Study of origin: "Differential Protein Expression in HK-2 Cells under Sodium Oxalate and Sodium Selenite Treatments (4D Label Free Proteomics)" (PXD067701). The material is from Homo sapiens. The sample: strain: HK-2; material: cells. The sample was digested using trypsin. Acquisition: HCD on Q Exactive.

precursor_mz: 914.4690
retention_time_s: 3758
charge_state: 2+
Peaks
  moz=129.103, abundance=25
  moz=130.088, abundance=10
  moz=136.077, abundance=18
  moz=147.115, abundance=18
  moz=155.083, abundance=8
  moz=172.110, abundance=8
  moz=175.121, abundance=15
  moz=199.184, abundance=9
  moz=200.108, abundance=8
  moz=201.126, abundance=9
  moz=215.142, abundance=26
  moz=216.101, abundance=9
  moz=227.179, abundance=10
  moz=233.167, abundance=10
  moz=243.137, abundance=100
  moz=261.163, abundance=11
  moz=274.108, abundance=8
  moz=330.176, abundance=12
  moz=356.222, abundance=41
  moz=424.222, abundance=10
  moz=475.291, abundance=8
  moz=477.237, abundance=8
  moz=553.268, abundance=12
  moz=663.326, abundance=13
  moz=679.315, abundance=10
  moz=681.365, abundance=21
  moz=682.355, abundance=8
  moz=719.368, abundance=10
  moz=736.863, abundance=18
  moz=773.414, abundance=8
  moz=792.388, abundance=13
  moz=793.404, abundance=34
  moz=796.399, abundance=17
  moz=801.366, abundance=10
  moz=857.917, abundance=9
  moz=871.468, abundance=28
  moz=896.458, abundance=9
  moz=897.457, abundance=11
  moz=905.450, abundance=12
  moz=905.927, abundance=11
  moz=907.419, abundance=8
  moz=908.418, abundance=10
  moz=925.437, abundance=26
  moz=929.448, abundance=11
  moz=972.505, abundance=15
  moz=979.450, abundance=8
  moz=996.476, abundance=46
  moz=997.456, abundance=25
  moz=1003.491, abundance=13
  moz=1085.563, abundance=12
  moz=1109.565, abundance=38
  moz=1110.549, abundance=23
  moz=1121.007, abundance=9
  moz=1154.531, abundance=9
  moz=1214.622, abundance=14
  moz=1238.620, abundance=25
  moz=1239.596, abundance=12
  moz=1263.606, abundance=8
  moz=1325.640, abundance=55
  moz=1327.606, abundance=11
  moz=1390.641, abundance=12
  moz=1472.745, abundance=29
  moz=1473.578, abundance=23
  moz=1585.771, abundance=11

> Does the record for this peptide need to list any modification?
No modification to report.

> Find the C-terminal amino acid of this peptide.
Lysine, written K.

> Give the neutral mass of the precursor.
1826.923 Da = 2 × (m/z − 1.00728).

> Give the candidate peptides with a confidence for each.
LELFSELAEDKENYK (near certain)

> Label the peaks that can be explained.
y_1-H2O	129.103
y_1-NH3	130.088
immonium Y	136.077
y_1	147.115
a_2	215.142
LF-CO internal	233.167
b_2	243.137
LF internal	261.163
b_3	356.222
y_3	424.222
ELFS internal	477.237
y_4	553.268
y_11++	663.326
y_5	681.365
b_6	719.368
y_12++	736.863
y_13++	793.404
y_6	796.399
y_14++	857.917
precursor-H2O++	905.450
y_7-H2O	907.419
y_7-NH3	908.418
y_7	925.437
y_8-NH3	979.450
y_8	996.476
y_9	1109.565
y_10	1238.620
y_11	1325.640
y_13	1585.771

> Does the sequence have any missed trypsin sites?
Yes, 1; the enzyme did not cut after K11.

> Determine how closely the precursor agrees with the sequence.
The error is +16.2 ppm relative to the theoretical m/z of 914.4542.

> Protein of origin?
Heat shock protein HSP 90-beta (HSP90AB1, P08238), residues 413 to 427.

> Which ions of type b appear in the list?
b2, b3 and b6.